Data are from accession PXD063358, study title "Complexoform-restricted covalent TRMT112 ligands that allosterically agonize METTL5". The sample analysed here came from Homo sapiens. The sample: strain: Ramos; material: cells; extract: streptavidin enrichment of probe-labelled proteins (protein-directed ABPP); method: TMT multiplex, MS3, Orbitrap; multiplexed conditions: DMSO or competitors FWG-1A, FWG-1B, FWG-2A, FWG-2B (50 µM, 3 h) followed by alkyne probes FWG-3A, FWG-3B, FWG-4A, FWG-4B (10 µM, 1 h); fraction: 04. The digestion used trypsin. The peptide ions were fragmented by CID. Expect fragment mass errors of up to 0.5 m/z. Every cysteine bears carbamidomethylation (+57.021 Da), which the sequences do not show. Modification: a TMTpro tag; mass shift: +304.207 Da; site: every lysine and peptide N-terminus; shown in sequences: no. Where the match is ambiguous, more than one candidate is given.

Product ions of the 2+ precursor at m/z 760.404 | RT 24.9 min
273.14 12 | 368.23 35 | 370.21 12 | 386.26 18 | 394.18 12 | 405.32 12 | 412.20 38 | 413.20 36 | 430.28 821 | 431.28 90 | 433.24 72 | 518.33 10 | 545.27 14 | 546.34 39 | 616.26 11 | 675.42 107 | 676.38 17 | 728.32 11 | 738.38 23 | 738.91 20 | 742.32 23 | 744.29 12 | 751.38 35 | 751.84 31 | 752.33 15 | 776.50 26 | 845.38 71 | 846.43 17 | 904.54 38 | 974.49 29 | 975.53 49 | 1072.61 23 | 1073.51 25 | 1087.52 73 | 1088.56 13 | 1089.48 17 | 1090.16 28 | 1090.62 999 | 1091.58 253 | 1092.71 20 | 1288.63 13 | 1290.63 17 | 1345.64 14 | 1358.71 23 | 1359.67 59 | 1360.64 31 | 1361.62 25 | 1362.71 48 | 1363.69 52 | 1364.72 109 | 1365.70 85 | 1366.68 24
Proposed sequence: QLETQADPTGR (prob. 99%)
PTMs: only the fixed ones | Elemental formula: C57[13C]7H107N17[15N]2O23 | Monoisotopic mass: 1518.7963 Da | Explained intensity: 77% | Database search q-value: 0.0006 | Protein match: Myeloid differentiation primary response protein MyD88 (MYD88, Q99836) | Residues: 63-73 | Species: Homo sapiens
Labelled peaks:
m/z 405.32: a(1)
m/z 412.20: y(4)-H2O
m/z 430.28: y(4)
m/z 431.28: y(4) isotope
m/z 433.24: b(1)
m/z 518.33: a(2)
m/z 546.34: b(2)
m/z 675.42: b(3)
m/z 676.38: b(3) isotope
m/z 751.38: p-H2O++
m/z 776.50: b(4)
m/z 845.38: y(8)
m/z 846.43: y(8) isotope
m/z 904.54: b(5)
m/z 974.49: y(9)
m/z 975.53: b(6)
m/z 1072.61: b(7)-H2O
m/z 1073.51: b(7)-NH3
m/z 1087.52: y(10)
m/z 1088.56: y(10) isotope
m/z 1090.62: b(7)
m/z 1091.58: b(7) isotope
m/z 1288.63: b(9)